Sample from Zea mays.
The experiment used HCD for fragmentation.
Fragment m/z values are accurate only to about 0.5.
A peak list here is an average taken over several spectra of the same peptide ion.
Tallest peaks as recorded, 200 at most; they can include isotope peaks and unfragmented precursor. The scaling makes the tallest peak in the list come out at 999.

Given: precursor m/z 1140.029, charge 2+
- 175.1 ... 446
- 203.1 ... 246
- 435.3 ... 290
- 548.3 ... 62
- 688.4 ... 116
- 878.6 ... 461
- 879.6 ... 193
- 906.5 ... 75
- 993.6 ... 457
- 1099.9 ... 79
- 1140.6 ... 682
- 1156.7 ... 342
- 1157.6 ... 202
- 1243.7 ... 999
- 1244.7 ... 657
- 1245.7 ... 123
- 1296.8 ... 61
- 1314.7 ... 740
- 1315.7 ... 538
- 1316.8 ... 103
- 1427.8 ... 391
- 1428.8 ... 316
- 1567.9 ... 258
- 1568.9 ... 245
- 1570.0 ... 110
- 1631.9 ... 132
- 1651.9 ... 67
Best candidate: AMALNM[Oxidation]GM[Oxidation]LASYDQSVELFR (highly likely, 95%)
Calculated mass: 2278.0432 Da
Order taken from the database: A1-M2, A3-M6, G7-M8, Q14-E17, L18-R20
Ions assigned:
* 435.3 = y3
* 878.6 = y7
* 993.6 = y8
* 1156.7 = y9
* 1243.7 = y10
* 1314.7 = y11
* 1427.8 = y12
* 1631.9 = y14
* 203.1 = b2
* 1296.8 = y11-H2O
* 688.4 = b7-NH3
* 175.1 = a2 or y1
* 879.6 = y7 M+1
* 1157.6 = y9 M+1
* 1244.7 = y10 M+1
* 1315.7 = y11 M+1
* 1428.8 = y12 M+1